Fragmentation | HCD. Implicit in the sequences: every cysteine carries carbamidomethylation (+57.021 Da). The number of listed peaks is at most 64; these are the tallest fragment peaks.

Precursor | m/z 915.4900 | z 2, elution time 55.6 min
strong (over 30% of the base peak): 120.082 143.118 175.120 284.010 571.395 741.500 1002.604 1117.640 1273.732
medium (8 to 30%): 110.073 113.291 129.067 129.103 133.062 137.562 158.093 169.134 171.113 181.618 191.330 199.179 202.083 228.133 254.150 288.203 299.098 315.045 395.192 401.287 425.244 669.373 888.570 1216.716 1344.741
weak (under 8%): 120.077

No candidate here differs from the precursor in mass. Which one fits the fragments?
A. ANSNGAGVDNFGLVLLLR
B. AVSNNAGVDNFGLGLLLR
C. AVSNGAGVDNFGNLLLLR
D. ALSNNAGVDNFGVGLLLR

AVSNNAGVDNFGLGLLLR, candidate B. Matched b and y ions: 3 for A, 11 for B, 6 for C and 4 for D.

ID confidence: 0.90
Fragment annotation:
- 1117.640: y10
- 120.082: imm(F)
- 175.120: y1
- 741.500: y7
- 1273.732: y12
- 571.395: y5
- 1002.604: y9
- 143.118: a2
- 288.203: y2
- 171.113: b2
- 888.570: y8
- 401.287: y3
- 202.083: int. SN
- 1216.716: y11
- 129.067: int. AG
- 228.133: int. AGV
- 158.093: y1-NH3